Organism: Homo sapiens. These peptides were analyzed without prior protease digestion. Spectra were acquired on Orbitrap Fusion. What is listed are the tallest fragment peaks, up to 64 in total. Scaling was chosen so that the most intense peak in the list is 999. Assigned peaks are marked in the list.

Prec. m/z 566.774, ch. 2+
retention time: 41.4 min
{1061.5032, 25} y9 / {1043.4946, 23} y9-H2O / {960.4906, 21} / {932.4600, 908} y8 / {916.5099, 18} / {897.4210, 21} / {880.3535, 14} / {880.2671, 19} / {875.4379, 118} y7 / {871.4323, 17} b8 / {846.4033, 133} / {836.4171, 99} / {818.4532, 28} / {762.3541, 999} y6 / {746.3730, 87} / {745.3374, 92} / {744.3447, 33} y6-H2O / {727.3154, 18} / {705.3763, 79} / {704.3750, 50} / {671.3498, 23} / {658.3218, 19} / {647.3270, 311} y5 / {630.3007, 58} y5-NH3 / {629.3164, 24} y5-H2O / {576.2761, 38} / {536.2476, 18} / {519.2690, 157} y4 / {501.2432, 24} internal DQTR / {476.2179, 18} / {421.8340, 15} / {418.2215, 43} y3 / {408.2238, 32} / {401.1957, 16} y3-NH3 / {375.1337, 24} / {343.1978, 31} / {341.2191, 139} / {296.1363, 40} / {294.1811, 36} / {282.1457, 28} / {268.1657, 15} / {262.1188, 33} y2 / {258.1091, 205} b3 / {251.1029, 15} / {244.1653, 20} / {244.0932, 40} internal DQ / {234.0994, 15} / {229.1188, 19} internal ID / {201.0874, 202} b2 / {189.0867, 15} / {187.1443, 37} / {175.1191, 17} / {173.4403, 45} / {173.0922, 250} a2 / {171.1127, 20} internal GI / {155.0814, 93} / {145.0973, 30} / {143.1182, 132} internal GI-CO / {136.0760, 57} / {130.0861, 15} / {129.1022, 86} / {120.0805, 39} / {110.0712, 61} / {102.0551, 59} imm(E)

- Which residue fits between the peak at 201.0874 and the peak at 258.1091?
  Between the peaks lies a gap of 57.0217, matching glycine (G), for which the residue mass is 57.0215.

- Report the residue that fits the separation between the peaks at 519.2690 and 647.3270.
  The step is 128.0580; glutamine (Q) has residue mass 128.0586 and matches it.

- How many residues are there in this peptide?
  Number of residues: 10.

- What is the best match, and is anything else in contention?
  {"AEGIDQTRGW": "high, 99%"}

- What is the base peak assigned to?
  The signal at m/z 762.3541 is annotated y6: the last 6 residues (DQTRGW), charge 1+.

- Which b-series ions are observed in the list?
  b2, b3 and b8.

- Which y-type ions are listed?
  y2, y3, y4, y5, y6, y7, y8 and y9.

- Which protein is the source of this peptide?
  Isoleucine--tRNA ligase, cytoplasmic (IARS1, P41252), residues 558 to 567.